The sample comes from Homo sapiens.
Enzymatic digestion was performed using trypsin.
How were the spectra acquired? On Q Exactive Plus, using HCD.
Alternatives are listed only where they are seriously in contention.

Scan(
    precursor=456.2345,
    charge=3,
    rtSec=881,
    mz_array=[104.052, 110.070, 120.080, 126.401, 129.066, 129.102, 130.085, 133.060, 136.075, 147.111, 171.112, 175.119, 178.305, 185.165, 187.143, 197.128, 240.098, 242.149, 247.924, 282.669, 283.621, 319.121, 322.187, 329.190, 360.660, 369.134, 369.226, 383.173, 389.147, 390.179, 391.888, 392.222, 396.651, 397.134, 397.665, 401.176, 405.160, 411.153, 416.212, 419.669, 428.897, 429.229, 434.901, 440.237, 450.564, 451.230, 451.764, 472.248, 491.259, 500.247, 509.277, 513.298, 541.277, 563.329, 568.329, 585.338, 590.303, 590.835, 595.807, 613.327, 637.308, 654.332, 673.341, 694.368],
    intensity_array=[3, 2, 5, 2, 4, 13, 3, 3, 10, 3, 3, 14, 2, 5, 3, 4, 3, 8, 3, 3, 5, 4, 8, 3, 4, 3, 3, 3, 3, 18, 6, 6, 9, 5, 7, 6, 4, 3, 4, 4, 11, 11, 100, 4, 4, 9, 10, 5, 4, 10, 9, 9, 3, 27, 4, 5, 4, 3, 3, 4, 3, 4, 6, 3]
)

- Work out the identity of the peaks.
  y1 +R 175.119, y2 +F 322.187, y3 +E 451.230, y8^2+ 541.277, b3 +ERD 401.176, b4 +V 500.247, b5 +I 613.327, y4-NH3 590.303, y8-CH4SO^2+ 509.277, a4 472.248, a5 585.338, prec-CH4SO^3+ 434.901, prec-NH3^3+ 450.564, immonium M 104.052, immonium F 120.080

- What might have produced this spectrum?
  1. ERDVIM[+15.9949]REFR: secure

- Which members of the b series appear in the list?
  b3, b4 and b5.

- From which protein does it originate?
  Eukaryotic initiation factor 4A-I (EIF4A1, P60842), residues 310 to 319 (shared; other genes: 1).

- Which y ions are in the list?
  y1, y2, y3 and y8.